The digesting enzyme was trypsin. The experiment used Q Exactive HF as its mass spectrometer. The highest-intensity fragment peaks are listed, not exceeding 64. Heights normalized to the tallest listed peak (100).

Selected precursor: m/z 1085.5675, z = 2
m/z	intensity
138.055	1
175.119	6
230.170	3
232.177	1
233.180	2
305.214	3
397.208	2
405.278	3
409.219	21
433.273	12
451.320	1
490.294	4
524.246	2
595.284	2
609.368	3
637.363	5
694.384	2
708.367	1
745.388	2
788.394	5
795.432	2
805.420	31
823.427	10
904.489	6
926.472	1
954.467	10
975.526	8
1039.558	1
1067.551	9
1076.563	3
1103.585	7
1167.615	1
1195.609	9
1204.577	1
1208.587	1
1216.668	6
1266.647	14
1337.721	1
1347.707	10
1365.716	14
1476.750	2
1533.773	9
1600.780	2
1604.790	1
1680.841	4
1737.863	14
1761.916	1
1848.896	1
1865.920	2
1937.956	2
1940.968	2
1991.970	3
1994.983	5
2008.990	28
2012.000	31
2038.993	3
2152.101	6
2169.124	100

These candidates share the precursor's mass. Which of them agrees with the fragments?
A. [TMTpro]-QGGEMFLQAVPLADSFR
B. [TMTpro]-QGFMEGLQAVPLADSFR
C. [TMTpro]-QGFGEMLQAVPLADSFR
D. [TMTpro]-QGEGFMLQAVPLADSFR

The answer is [TMTpro]-QGFGEMLQAVPLADSFR, option C. b and y ion matches: 20 for A, 22 for B, 26 for C and 22 for D.

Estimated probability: 99%
Matched peaks: y(1) = 175.119, whole tag = 305.214, PLAD internal = 397.208, a(1) = 405.278, y(3) = 409.219, b(1) = 433.273, b(2) = 490.294, y(4) = 524.246, y(5) = 595.284, a(3) = 609.368, b(3) = 637.363, b(4) = 694.384, y(6) = 708.367, y(7)-NH3 = 788.394, a(5) = 795.432, y(7) = 805.420, b(5) = 823.427, y(8) = 904.489, a(6) = 926.472, b(6) = 954.467, y(9) = 975.526, a(7) = 1039.558, b(7) = 1067.551, p-H2O++ = 1076.563, y(10) = 1103.585, a(8) = 1167.615, b(8) = 1195.609, y(11) = 1216.668, b(9) = 1266.647, a(10) = 1337.721, y(12) = 1347.707, b(10) = 1365.716, y(13) = 1476.750, y(14) = 1533.773, y(15) = 1680.841, y(16) = 1737.863, b(14) = 1761.916